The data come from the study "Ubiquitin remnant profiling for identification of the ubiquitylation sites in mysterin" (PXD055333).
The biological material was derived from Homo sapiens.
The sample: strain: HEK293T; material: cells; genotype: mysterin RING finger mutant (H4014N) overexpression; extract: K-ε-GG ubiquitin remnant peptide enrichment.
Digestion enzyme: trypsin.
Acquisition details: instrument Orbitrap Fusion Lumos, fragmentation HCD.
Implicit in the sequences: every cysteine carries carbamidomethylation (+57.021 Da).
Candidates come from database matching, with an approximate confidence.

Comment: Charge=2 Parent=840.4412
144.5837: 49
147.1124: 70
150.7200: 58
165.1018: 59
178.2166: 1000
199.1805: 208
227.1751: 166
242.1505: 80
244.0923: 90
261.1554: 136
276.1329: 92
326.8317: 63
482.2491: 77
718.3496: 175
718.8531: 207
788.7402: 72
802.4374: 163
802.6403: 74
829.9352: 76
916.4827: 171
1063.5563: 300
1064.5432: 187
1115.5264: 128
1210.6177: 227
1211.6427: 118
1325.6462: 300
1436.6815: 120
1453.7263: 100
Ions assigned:
m/z 147.1124: y1 +K
m/z 261.1554: y2 +N
m/z 802.4374: y6
m/z 916.4827: y7 +N
m/z 1063.5563: y8 +F
m/z 1210.6177: y9 +F
m/z 1325.6462: y10 +D
m/z 227.1751: b2 +LL
m/z 1436.6815: y11-NH3
m/z 718.3496: y11-H2O²⁺
m/z 199.1805: a2
m/z 242.1505: internal LQ
m/z 244.0923: internal QD
m/z 718.8531: y11-H2O²⁺ M+1
Peptide matches:
  LLQDFFNGK[+114.0429]ELNK 0.98
PTMs: a diglycine remnant of ubiquitin on K9; Molecular formula: C76H118N20O23; Calculated monoisotopic mass: 1678.8679 Da; Mass error: -0.0 ppm; Backbone bonds with an ion: 8 of 12; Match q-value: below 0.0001; Residues whose order the peaks leave open: G8-L11